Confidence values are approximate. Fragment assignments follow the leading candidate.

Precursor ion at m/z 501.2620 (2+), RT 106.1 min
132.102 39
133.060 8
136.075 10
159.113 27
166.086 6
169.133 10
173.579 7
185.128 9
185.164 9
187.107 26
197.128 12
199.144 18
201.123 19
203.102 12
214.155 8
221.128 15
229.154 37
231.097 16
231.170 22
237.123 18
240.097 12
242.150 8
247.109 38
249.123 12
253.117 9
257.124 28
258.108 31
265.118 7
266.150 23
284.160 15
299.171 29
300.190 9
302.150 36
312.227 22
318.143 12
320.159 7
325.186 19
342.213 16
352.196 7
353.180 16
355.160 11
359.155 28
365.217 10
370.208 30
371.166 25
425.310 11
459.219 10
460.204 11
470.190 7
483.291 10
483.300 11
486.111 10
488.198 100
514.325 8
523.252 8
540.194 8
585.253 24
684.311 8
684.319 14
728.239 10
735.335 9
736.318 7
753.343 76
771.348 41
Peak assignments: {"y(1) +L": 132.102, "y(2) +V": 231.170, "y(5) +PVS": 514.325, "b(2) +TE": 231.097, "b(3) +Q": 359.155, "b(4) +E": 488.198, "b(5) +P": 585.253, "b(6) +V": 684.319, "b(7) +S": 771.348, "y(3)-H2O": 300.190, "b(4)-H2O": 470.190, "b(7)-H2O": 753.343, "a(2)": 203.102, "a(4)": 460.204, "internal PVS-H2O": 266.150, "internal PVS": 284.160, "internal QEP": 355.160}
Rank 1: TEQEPVSVL (confidence 0.99)
Mods: none
Monoisotopic mass: 1000.5077 Da
Bonds covered: 7 of 8
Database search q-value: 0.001
Source protein: Small ribosomal subunit protein uS7 (rpsG, A0A6N2SBP7)
Residues: 54-62
Measured neutral mass: 1000.509 Da
Termini: one end was not made by the enzyme

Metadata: Sampled organism(s): Schaalia odontolytica. Experimental condition: material: cell wall; medium: brain heart infusion (BHI) broth; time: 24 h growth; extract: mutanolysin-released cell wall proteins. Digested with trypsin. MS/MS acquired on Orbitrap Fusion.